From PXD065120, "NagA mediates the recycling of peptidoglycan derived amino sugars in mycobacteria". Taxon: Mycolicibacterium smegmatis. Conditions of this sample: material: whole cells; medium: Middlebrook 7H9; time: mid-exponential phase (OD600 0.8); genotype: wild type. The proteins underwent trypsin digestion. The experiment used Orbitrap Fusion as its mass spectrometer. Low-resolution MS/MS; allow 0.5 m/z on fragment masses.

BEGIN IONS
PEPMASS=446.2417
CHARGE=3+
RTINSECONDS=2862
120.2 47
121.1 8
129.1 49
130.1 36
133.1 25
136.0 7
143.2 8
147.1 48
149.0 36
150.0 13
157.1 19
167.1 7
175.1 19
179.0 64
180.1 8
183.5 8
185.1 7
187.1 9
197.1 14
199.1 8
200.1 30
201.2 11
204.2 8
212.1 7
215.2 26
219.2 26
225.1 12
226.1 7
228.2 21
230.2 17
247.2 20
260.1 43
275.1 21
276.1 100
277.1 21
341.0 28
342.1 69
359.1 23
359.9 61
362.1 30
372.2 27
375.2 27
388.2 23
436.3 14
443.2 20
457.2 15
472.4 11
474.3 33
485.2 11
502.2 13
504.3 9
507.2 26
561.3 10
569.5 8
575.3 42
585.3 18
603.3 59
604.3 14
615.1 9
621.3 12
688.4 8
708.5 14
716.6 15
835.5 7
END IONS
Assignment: TTRDEIFVDLK (99%)
PTMs: none
Elemental formula: C59H97N15O20
Theoretical neutral mass: 1335.7034 Da
Error: -0.1 ppm
Matched intensity: 27%
Bonds covered: 6 of 10
Protein: Bifunctional protein FolD (folD, A0QSY5)
Protein positions: 10-20
Protein's organism: Mycolicibacterium smegmatis
Neutral mass: 1335.703 Da
Marked peaks: y1 at 147.1, y2 at 260.1, y3 at 375.2, y4 at 474.3, y5 at 621.3, b5 at 603.3, y1-H2O at 129.1, b2-H2O at 185.1, a2 at 175.1, b3 or b6^2 at 359.1, b4-NH3 or y4-NH3 at 457.2, imm. F at 120.2, b5 M+1 at 604.3